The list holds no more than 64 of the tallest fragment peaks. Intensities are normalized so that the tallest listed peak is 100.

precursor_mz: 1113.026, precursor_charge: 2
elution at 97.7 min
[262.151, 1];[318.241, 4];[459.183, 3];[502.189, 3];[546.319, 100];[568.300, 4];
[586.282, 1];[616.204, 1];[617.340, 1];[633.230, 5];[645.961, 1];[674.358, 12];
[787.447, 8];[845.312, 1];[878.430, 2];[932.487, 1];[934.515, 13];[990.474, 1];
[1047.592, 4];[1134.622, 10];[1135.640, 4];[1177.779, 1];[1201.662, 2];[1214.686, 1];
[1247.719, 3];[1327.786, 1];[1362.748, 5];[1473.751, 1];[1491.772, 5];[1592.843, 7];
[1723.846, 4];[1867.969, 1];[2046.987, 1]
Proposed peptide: [Carbamyl]-SQDQMTEDLSLFLGNNTIR
ID confidence: confident
Modified residues: carbamylation on the N-terminus; Formula: C92H149N27O35S; Monoisotopic mass: 2224.0430 Da; From protein: Zinc finger CCCH domain-containing protein 14 (ZC3H14, Q6PJT7)
Assigned peaks: y5 at 617.340 | y6 at 674.358 | y7 at 787.447 | y8 at 934.515 | y9 at 1047.592 | y10 at 1134.622 | y11 at 1247.719 | y12 at 1362.748 | y13 at 1491.772 | y14 at 1592.843 | y15 at 1723.846 | b4 at 502.189 | b5 at 633.230 | y13-H2O at 1473.751 | b5-NH3 at 616.204 | b7-H2O at 845.312

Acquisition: The material is from Homo sapiens. The sample: strain: U2OS; treatment: hydroxyurea; time: 2 h; extract: His10-SUMO-2 conjugate purification (denaturing). The peptides come from proteins digested with trypsin. Frag. method: HCD.